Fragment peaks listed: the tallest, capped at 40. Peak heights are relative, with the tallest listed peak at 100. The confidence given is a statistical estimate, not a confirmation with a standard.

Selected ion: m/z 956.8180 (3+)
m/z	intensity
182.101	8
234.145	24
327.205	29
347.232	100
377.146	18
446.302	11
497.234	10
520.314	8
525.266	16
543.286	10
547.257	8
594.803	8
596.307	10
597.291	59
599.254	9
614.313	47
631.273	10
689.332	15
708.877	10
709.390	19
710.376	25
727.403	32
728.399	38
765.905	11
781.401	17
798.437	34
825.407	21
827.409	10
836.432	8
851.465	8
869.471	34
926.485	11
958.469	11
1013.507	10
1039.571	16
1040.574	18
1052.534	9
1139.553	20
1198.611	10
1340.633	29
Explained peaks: 234.145 (y(2)) | 347.232 (y(3)) | 446.302 (y(4)) | 597.291 (y(5)) | 710.376 (y(6)) | 825.407 (y(7)) | 1052.534 (y(9)) | 1139.553 (y(10)) | 1340.633 (y(13)) | 327.205 (b(3)) | 543.286 (b(5)) | 614.313 (b(6)) | 727.403 (b(7)) | 798.437 (b(8)) | 869.471 (b(9)) | 926.485 (b(10)) | 1039.571 (b(11)) | 525.266 (b(5)-H2O) | 596.307 (b(6)-H2O) | 709.390 (b(7)-H2O) | 781.401 (b(8)-NH3) | 851.465 (b(9)-H2O) | 377.146 (internal FND) | 1040.574 (b(11) isotope)
Rank 1: NLVSEAIAAGIFNDLGSGSNIDLC[Trioxidation]VISK
Confidence: 0.90
Alternatives: n/a
PTMs: trioxidation on C24 | Precursor mass error: +3.5 ppm | Matched intensity: 77% | Bonds covered: 17 of 27 | Source protein: Proteasome subunit beta type-7 (PSMB7, Q99436) | Organism: Homo sapiens | Precursor neutral mass: 2867.432 Da

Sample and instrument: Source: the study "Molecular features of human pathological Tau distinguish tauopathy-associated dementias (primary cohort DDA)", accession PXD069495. The analysed material came from Homo sapiens. Conditions of this sample: material: cerebral cortex; clinical group: Alzheimer disease; extract: sarkosyl-insoluble fraction. Protease: trypsin. The instrument used was timsTOF Pro.